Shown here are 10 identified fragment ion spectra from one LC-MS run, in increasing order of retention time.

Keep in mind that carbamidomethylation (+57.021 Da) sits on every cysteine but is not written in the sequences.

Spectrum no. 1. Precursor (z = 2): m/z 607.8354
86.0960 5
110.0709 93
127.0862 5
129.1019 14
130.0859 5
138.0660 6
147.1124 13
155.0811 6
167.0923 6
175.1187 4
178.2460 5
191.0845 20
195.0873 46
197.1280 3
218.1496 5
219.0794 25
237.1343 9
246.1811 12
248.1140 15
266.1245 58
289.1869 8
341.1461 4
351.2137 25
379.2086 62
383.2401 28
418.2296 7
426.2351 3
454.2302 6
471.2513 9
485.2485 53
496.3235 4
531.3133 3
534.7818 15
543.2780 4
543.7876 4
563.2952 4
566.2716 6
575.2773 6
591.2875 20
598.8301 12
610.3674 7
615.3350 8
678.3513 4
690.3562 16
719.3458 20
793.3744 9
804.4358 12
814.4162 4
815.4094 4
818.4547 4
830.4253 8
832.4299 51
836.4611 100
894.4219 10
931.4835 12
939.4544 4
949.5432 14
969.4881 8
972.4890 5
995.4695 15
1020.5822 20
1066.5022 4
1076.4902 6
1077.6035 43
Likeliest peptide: HGAIPENIHVK (prob. 99%)
Molecular formula: C54H87N17O15
Intensity explained: 79%
Bond coverage: 9 of 10
Species: Prevotella intermedia
Marked peaks: 147.1124 -> y1, 246.1811 -> y2, 383.2401 -> y3, 496.3235 -> y4, 610.3674 -> y5, 836.4611 -> y7, 949.5432 -> y8, 1020.5822 -> y9, 1077.6035 -> y10, 195.0873 -> b2, 266.1245 -> b3, 379.2086 -> b4, 719.3458 -> b7, 832.4299 -> b8, 969.4881 -> b9, 485.2485 -> b9^2, 534.7818 -> b10^2, 129.1019 -> y1-H2O, 130.0859 -> y1-NH3, 818.4547 -> y7-H2O, 248.1140 -> b3-H2O, 814.4162 -> b8-H2O, 815.4094 -> b8-NH3, 167.0923 -> a2, 351.2137 -> a4, 804.4358 -> a8, 598.8301 -> precursor-H2O^2, 237.1343 -> int. HV, 341.1461 -> int. PEN, 454.2302 -> int. IPEN, 591.2875 -> int. PENIH, 690.3562 -> int. PENIHV, 86.0960 -> immonium L/I, 110.0709 -> immonium H

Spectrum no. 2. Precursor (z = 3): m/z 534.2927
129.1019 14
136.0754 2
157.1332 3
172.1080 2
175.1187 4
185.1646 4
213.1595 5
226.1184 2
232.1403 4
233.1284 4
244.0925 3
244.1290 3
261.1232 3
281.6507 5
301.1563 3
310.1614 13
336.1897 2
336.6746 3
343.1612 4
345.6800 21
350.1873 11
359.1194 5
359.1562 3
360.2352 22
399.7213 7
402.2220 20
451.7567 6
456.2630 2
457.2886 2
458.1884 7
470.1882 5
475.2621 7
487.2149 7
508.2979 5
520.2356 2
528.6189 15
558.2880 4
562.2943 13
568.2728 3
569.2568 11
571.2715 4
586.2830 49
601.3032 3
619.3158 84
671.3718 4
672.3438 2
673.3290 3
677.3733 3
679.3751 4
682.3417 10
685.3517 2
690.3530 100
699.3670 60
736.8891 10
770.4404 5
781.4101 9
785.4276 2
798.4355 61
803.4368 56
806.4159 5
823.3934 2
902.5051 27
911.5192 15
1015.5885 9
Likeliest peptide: KDDQVIVLAGSDKGR (prob. 99%)
Molecular formula: C67H117N21O24
Intensity explained: 94%
Bond coverage: 14 of 14
Species: Prevotella intermedia
Marked peaks: 175.1187 -> y1, 232.1403 -> y2, 360.2352 -> y3, 475.2621 -> y4, 562.2943 -> y5, 281.6507 -> y5^2, 619.3158 -> y6, 310.1614 -> y6^2, 690.3530 -> y7, 345.6800 -> y7^2, 803.4368 -> y8, 402.2220 -> y8^2, 902.5051 -> y9, 451.7567 -> y9^2, 1015.5885 -> y10, 508.2979 -> y10^2, 679.3751 -> y13^2, 736.8891 -> y14^2, 244.1290 -> b2, 359.1562 -> b3, 487.2149 -> b4, 586.2830 -> b5, 699.3670 -> b6, 350.1873 -> b6^2, 798.4355 -> b7, 399.7213 -> b7^2, 911.5192 -> b8, 456.2630 -> b8^2, 172.1080 -> y3-NH3^2, 601.3032 -> y6-H2O, 301.1563 -> y6-H2O^2, 672.3438 -> y7-H2O, 673.3290 -> y7-NH3, 336.6746 -> y7-H2O^2, 785.4276 -> y8-H2O, 226.1184 -> b2-H2O, 470.1882 -> b4-NH3, 568.2728 -> b5-H2O, 569.2568 -> b5-NH3, 682.3417 -> b6-NH3, 781.4101 -> b7-NH3, 558.2880 -> a5, 671.3718 -> a6, 770.4404 -> a7, 528.6189 -> precursor-NH3^3, 185.1646 -> int. VI-CO, 213.1595 -> int. VI, 244.0925 -> int. DQ, 343.1612 -> int. DQV, 359.1194 -> int. DDQ, 458.1884 -> int. DDQV

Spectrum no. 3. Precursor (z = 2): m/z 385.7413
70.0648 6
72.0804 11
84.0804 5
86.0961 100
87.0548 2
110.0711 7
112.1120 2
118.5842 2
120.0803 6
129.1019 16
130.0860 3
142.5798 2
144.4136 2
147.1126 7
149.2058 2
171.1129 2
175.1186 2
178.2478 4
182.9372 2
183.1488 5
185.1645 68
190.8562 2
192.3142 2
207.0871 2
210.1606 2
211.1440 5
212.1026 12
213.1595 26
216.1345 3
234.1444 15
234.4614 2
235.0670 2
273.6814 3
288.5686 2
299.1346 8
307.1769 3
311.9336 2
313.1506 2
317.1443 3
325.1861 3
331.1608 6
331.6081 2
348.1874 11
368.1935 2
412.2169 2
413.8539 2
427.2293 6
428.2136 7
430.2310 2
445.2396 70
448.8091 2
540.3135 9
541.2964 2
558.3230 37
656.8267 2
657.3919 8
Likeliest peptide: IVLPNSK (prob. 99%)
Molecular formula: C35H63N9O10
Intensity explained: 87%
Bond coverage: 6 of 6
Species: Prevotella intermedia
Marked peaks: 147.1126 -> y1, 234.1444 -> y2, 348.1874 -> y3, 445.2396 -> y4, 558.3230 -> y5, 657.3919 -> y6, 213.1595 -> b2, 129.1019 -> y1-H2O, 130.0860 -> y1-NH3, 216.1345 -> y2-H2O, 331.1608 -> y3-NH3, 427.2293 -> y4-H2O, 428.2136 -> y4-NH3, 540.3135 -> y5-H2O, 541.2964 -> y5-NH3, 185.1645 -> a2, 183.1488 -> int. LP-CO, 211.1440 -> int. LP, 212.1026 -> int. PN, 299.1346 -> int. PNS, 325.1861 -> int. LPN, 412.2169 -> int. LPNS, 70.0648 -> immonium P, 72.0804 -> immonium V, 84.0804 -> immonium K-NH3, 86.0961 -> immonium L/I, 87.0548 -> immonium N

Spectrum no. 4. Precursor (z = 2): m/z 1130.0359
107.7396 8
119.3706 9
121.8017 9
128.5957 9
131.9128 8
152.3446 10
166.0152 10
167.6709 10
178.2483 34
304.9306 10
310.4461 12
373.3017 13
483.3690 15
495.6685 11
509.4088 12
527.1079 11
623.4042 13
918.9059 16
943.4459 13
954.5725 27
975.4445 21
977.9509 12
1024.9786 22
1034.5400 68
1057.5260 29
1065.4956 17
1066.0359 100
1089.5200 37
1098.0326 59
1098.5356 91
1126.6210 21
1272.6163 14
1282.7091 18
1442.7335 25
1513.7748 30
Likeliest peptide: NLM[Oxidation]M[Oxidation]SHACGVGDRVPNEIVK (prob. 90%)
Molecular formula: C92H155N29O31S3
Intensity explained: 33%
Bond coverage: 5 of 19
Marked peaks: 954.5725 -> y8, 1126.6210 -> y10, 1282.7091 -> y12, 1442.7335 -> y13, 1513.7748 -> y14, 1098.0326 -> precursor-CH4SO^2, 1098.5356 -> precursor-CH4SO^2 M+1

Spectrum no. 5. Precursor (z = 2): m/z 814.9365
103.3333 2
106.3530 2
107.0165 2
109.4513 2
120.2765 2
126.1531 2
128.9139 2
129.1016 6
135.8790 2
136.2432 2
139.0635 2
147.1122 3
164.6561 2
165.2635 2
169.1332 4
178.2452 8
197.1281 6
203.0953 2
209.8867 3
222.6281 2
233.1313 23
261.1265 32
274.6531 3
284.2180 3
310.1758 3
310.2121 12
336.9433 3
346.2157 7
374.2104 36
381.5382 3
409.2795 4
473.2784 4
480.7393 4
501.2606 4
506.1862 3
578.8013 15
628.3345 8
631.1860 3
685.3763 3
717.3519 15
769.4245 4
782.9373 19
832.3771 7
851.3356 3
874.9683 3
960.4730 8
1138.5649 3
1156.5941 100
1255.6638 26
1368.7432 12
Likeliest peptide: M[Oxidation]IIVPVKDGENIER (prob. 90%)
Molecular formula: C70H121N19O23S
Intensity explained: 78%
Bond coverage: 6 of 13
Species: Prevotella intermedia
Marked peaks: 717.3519 -> y6, 832.3771 -> y7, 960.4730 -> y8, 480.7393 -> y8^2, 1156.5941 -> y10, 578.8013 -> y10^2, 1255.6638 -> y11, 628.3345 -> y11^2, 1368.7432 -> y12, 261.1265 -> b2, 374.2104 -> b3, 473.2784 -> b4, 197.1281 -> b2-CH4SO, 310.2121 -> b3-CH4SO, 409.2795 -> b4-CH4SO, 233.1313 -> a2, 346.2157 -> a3, 782.9373 -> precursor-CH4SO^2

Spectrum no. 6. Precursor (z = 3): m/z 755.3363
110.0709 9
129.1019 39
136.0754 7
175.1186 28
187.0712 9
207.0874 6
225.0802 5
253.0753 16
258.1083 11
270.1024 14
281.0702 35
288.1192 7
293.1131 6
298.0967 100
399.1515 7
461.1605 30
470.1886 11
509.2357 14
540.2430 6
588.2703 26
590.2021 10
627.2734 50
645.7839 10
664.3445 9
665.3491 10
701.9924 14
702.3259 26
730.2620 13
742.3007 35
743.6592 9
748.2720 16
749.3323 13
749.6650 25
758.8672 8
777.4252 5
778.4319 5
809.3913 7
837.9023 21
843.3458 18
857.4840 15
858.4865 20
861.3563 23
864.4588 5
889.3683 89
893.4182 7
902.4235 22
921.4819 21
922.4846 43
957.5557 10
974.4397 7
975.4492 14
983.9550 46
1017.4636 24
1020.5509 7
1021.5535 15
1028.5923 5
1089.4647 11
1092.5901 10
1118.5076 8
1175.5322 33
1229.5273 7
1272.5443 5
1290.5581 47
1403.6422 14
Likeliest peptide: CHYEGTLIDGTKFDSSYDR (prob. 99%)
Molecular formula: C97H142N26O35S
Intensity explained: 73%
Bond coverage: 16 of 18
Marked peaks: 175.1186 -> y1, 540.2430 -> y4, 627.2734 -> y5, 742.3007 -> y6, 889.3683 -> y7, 1017.4636 -> y8, 509.2357 -> y8^2, 1118.5076 -> y9, 1175.5322 -> y10, 588.2703 -> y10^2, 1290.5581 -> y11, 645.7839 -> y11^2, 1403.6422 -> y12, 702.3259 -> y12^2, 758.8672 -> y13^2, 809.3913 -> y14^2, 837.9023 -> y15^2, 902.4235 -> y16^2, 983.9550 -> y17^2, 701.9924 -> y18^3, 298.0967 -> b2, 461.1605 -> b3, 590.2021 -> b4, 748.2720 -> b6, 861.3563 -> b7, 974.4397 -> b8, 1089.4647 -> b9, 1272.5443 -> y11-H2O, 893.4182 -> y16-H2O^2, 975.4492 -> y17-NH3^2, 730.2620 -> b6-H2O, 843.3458 -> b7-H2O, 1229.5273 -> b11-H2O, 270.1024 -> a2, 749.3323 -> precursor-H2O^3, 749.6650 -> precursor-NH3^3, 187.0712 -> int. EG, 293.1131 -> int. YE, 110.0709 -> immonium H, 136.0754 -> immonium Y
Apparently also in the isolation window: ETGEAVGSIGIM[Oxidation]TAR, 2+, precursor 754.37. Ions: 288.1192 -> b3, 664.3445 -> y6, 777.4252 -> y7, 864.4588 -> y8, 921.4819 -> y9, 1020.5509 -> y10

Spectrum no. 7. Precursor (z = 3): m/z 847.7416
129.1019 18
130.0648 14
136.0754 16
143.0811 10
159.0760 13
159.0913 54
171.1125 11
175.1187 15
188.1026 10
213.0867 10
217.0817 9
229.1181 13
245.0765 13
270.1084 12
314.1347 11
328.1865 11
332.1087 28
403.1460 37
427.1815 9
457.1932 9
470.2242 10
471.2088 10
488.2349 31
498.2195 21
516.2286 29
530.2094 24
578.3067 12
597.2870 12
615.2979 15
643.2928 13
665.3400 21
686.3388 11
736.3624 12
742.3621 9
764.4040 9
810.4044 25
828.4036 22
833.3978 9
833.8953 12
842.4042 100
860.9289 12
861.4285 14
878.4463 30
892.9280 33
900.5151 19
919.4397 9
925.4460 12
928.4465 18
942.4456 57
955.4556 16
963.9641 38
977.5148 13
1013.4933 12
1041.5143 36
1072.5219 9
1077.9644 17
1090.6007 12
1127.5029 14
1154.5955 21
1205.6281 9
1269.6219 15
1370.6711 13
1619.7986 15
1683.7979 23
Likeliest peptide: ASEDLVAATPDTTDLVNYSGAM[Oxidation]KR (prob. 99%)
Molecular formula: C106H173N29O41S
Intensity explained: 81%
Bond coverage: 17 of 23
Marked peaks: 175.1187 -> y1, 578.3067 -> y5, 665.3400 -> y6, 828.4036 -> y7, 942.4456 -> y8, 1041.5143 -> y9, 1154.5955 -> y10, 1269.6219 -> y11, 1370.6711 -> y12, 736.3624 -> y13^2, 1683.7979 -> y15, 842.4042 -> y15^2, 892.9280 -> y16^2, 928.4465 -> y17^2, 963.9641 -> y18^2, 1013.4933 -> y19^2, 159.0760 -> b2, 403.1460 -> b4, 516.2286 -> b5, 615.2979 -> b6, 686.3388 -> b7, 764.4040 -> y7-CH4SO, 878.4463 -> y8-CH4SO, 977.5148 -> y9-CH4SO, 1090.6007 -> y10-CH4SO, 1205.6281 -> y11-CH4SO, 1619.7986 -> y15-CH4SO, 810.4044 -> y15-CH4SO^2, 833.3978 -> y15-H2O^2, 833.8953 -> y15-NH3^2, 860.9289 -> y16-CH4SO^2, 919.4397 -> y17-H2O^2, 270.1084 -> b3-H2O, 498.2195 -> b5-H2O, 597.2870 -> b6-H2O, 488.2349 -> a5, 143.0811 -> int. AA, 171.1125 -> int. VA, 213.0867 -> int. PD, 217.0817 -> int. SE, 229.1181 -> int. DL, 245.0765 -> int. ED, 314.1347 -> int. TPD, 328.1865 -> int. DLV, 332.1087 -> int. SED, 530.2094 -> int. PDTTD, 643.2928 -> int. PDTTDL, 136.0754 -> immonium Y, 861.4285 -> y16-CH4SO^2 M+1

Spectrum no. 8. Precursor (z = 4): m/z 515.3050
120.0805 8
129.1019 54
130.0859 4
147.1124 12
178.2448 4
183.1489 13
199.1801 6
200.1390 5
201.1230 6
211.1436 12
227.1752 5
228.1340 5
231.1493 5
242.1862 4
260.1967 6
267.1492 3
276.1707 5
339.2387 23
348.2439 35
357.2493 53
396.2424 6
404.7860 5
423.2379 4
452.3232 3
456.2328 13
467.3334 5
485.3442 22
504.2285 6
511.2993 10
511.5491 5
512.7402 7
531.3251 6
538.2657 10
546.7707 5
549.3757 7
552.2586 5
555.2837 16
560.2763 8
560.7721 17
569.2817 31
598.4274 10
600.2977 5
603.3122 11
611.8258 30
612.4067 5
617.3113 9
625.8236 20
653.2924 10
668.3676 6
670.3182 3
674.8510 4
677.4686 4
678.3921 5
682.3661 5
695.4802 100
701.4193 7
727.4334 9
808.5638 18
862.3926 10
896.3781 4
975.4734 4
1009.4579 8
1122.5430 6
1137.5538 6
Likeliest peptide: KFFDDKENLIIPIKPLK (prob. 99%)
Molecular formula: C99H160N22O25
Intensity explained: 73%
Bond coverage: 13 of 16
Marked peaks: 147.1124 -> y1, 260.1967 -> y2, 357.2493 -> y3, 485.3442 -> y4, 598.4274 -> y5, 695.4802 -> y6, 348.2439 -> y6^2, 808.5638 -> y7, 404.7860 -> y7^2, 276.1707 -> b2, 423.2379 -> b3, 538.2657 -> b4, 653.2924 -> b5, 512.7402 -> b8^2, 1137.5538 -> b9, 569.2817 -> b9^2, 625.8236 -> b10^2, 682.3661 -> b11^2, 129.1019 -> y1-H2O, 130.0859 -> y1-NH3, 242.1862 -> y2-H2O, 339.2387 -> y3-H2O, 467.3334 -> y4-H2O, 504.2285 -> b8-NH3^2, 560.2763 -> b9-H2O^2, 560.7721 -> b9-NH3^2, 617.3113 -> b10-NH3^2, 183.1489 -> int. IP-CO, 199.1801 -> int. LI-CO, 200.1390 -> int. NL-CO, 211.1436 -> int. IP, 227.1752 -> int. LI, 228.1340 -> int. NL, 452.3232 -> int. IPIK, 549.3757 -> int. PIKPL, 120.0805 -> immonium F

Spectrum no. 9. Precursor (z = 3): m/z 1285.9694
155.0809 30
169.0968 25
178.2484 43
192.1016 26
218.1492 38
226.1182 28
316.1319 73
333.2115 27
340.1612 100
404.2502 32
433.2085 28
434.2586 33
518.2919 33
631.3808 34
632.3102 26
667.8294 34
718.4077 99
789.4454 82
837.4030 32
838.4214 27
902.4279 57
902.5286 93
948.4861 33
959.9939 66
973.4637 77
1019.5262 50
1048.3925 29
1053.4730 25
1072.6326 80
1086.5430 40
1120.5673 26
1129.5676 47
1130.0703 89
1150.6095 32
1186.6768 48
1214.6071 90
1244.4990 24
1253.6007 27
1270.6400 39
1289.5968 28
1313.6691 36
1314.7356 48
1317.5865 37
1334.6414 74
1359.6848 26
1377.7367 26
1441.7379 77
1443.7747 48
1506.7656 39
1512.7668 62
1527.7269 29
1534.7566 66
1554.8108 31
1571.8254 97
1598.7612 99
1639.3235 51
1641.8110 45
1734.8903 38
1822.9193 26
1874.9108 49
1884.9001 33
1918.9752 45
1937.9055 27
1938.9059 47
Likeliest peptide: YTPAM[Oxidation]PDGRPSGAPLAPGANPSYGAEQNGLLASLNSVAK (prob. 90%)
Molecular formula: C167H263N47O56S
Intensity explained: 56%
Bond coverage: 18 of 38
Marked peaks: 218.1492 -> y2, 404.2502 -> y4, 518.2919 -> y5, 631.3808 -> y6, 718.4077 -> y7, 789.4454 -> y8, 902.5286 -> y9, 1072.6326 -> y11, 1186.6768 -> y12, 1314.7356 -> y13, 1443.7747 -> y14, 1571.8254 -> y16, 1734.8903 -> y17, 1918.9752 -> y19, 959.9939 -> y19^2, 1129.5676 -> y23^2, 433.2085 -> b4, 1317.5865 -> b13, 1527.7269 -> b15, 1598.7612 -> b16, 1937.9055 -> b20, 1554.8108 -> y16-NH3, 1120.5673 -> y23-H2O^2, 1534.7566 -> b16-CH4SO, 1289.5968 -> a13, 155.0809 -> int. PG, 169.0968 -> int. PA, 226.1182 -> int. GAP, 316.1319 -> int. PAM[Oxidation], 340.1612 -> int. PGAN, 1130.0703 -> y23^2 M+1, 1938.9059 -> b20 M+1

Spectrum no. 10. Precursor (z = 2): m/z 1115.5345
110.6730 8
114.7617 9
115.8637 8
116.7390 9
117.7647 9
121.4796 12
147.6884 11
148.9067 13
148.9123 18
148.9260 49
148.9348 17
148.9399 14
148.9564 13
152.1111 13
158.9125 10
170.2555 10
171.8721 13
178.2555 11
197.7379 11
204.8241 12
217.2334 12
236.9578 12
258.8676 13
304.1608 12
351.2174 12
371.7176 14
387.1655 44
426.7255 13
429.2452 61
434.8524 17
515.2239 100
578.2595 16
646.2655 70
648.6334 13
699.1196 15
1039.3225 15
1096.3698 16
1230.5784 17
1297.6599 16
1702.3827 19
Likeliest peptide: [Gln->pyro-Glu]-QFQQMLIQYFDFTQPNAK (prob. 90%)
Molecular formula: C104H148N24O29S
Intensity explained: 38%
Bond coverage: 5 of 17
Marked peaks: 429.2452 -> y4, 1230.5784 -> y10, 387.1655 -> b3, 515.2239 -> b4, 646.2655 -> b5

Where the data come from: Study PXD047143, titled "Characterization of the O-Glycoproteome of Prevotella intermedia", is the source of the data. The sample comes from Prevotella intermedia ATCC 25611 = DSM 20706. Sample conditions: strain: ATCC 25611. The protease here was trypsin. The instrument used was Orbitrap Fusion Lumos.